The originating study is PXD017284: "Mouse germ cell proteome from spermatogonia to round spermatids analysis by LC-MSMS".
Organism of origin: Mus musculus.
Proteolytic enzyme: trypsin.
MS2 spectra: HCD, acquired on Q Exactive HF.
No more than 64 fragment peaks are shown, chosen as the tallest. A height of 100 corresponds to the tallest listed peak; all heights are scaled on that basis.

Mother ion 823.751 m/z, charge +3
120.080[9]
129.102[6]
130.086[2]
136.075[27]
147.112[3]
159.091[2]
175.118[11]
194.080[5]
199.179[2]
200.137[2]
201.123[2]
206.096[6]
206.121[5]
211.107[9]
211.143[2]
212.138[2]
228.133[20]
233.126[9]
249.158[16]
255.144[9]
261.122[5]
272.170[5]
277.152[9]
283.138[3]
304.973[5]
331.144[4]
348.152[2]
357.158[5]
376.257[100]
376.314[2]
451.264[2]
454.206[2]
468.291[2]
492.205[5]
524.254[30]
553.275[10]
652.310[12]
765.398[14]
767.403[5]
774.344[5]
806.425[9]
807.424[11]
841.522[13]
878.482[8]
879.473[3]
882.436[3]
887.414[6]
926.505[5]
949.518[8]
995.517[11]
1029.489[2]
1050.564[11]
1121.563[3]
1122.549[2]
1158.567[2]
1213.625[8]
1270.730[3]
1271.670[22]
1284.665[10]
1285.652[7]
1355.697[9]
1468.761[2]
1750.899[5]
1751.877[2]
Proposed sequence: VQPYSGSPANLAAYTALLQPHDR (confidence 99%)
PTMs: none
Molecular formula: C110H169N31O34
Backbone bonds with an ion: 14 of 22
Protein match: Serine hydroxymethyltransferase, mitochondrial (Shmt2, Q9CZN7)
Location: 138-160
Protein's organism: Mus musculus
Residues the ladder does not order: V1-Q2, P3-S7, P8-A9, P20-D22
Assignments:
120.080[9] n/a
129.102[6] n/a
130.086[2] n/a
136.075[27] immonium Y
147.112[3] n/a
159.091[2] n/a
175.118[11] y1
194.080[5] n/a
199.179[2] n/a
200.137[2] a2
201.123[2] n/a
206.096[6] n/a
206.121[5] n/a
211.107[9] b2-NH3
211.143[2] n/a
212.138[2] n/a
228.133[20] b2
233.126[9] n/a
249.158[16] n/a
255.144[9] n/a
261.122[5] n/a
272.170[5] n/a
277.152[9] n/a
283.138[3] int PAN
304.973[5] n/a
331.144[4] n/a
348.152[2] int PYS
357.158[5] n/a
376.257[100] n/a
376.314[2] n/a
451.264[2] n/a
454.206[2] n/a
468.291[2] n/a
492.205[5] int PYSGS
524.254[30] y4
553.275[10] n/a
652.310[12] y5
765.398[14] y6
767.403[5] n/a
774.344[5] n/a
806.425[9] n/a
807.424[11] n/a
841.522[13] n/a
878.482[8] y7
879.473[3] n/a
882.436[3] n/a
887.414[6] b9
926.505[5] n/a
949.518[8] y8
995.517[11] n/a
1029.489[2] n/a
1050.564[11] y9
1121.563[3] y21++
1122.549[2] n/a
1158.567[2] n/a
1213.625[8] y10
1270.730[3] n/a
1271.670[22] n/a
1284.665[10] y11
1285.652[7] n/a
1355.697[9] y12
1468.761[2] y13
1750.899[5] y16
1751.877[2] n/a